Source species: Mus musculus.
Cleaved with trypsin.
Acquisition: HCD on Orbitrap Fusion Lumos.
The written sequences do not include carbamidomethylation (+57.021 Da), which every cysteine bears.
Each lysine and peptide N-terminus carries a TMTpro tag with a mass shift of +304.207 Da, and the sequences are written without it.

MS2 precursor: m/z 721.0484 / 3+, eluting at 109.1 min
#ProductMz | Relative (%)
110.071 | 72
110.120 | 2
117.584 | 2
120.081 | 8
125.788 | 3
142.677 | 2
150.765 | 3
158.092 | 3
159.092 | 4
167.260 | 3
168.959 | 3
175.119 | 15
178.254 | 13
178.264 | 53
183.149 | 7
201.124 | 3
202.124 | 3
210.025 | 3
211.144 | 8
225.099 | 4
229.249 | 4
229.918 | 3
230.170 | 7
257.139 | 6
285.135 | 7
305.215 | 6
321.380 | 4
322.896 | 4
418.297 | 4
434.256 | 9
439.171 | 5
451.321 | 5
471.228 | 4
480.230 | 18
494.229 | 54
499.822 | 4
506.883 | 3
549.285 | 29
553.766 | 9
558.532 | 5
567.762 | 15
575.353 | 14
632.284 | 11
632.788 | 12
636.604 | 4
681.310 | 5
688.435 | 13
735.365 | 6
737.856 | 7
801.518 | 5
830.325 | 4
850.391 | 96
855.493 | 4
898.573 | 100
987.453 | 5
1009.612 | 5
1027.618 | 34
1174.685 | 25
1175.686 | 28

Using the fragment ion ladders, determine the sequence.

With a charge of 3+, the precursor at m/z 721.0484 amounts to 2160.123 Da as a neutral molecule.

Beginning at water plus a proton (19.018), read the y ions from the C-terminus:
y1 175.119: +156.101 = R
y(n) 575.353: +400.234 = a gap, not read here
y(n) 688.435: +113.082 = L/I
y(n) 801.518: +113.083 = L/I
y(n) 898.573: +97.055 = P
y(n) 1027.618: +129.045 = E
y(n) 1174.685: +147.067 = F
Remaining mass between the last y ion and MH+: 986.45 = a gap, not read here

b series, read from the N-terminus, starting from a proton (1.007):
b1 434.256: +433.249 = E with the terminal +304.21
b2 549.285: +115.029 = D
b3 735.365: +186.080 = W
b4 850.391: +115.026 = D
b5 987.453: +137.062 = H

From these steps alone: EDWDHFEPLL<gap 400.234>R. Leu and Ile weigh the same, so both are written L.

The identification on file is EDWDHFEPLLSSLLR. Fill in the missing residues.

Gap 400.234 -> SSLL (400.232)
Peptide mass: 2160.118 Da (calculated).

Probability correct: 99%
Fragment assignments:
mz,ion
898.573,y8
850.391,b4
110.071,imm. H
494.229,b5++
1027.618,y9
549.285,b2
1175.686,y10 isotope
1174.685,y10
175.119,y1
567.762,b6++
575.353,y5
688.435,y6
632.788,b7++ isotope
632.284,b7++
434.256,b1
211.144,int(PL)
120.081,imm. F
285.135,int(HF)
183.149,int(PL-CO)
257.139,int(HF-CO)
305.215,intact tag
735.365,b3
987.453,b5
1009.612,y9-H2O
801.518,y7
439.171,int(WDH)
159.092,imm. W
201.124,int(LS)
158.092,y1-NH3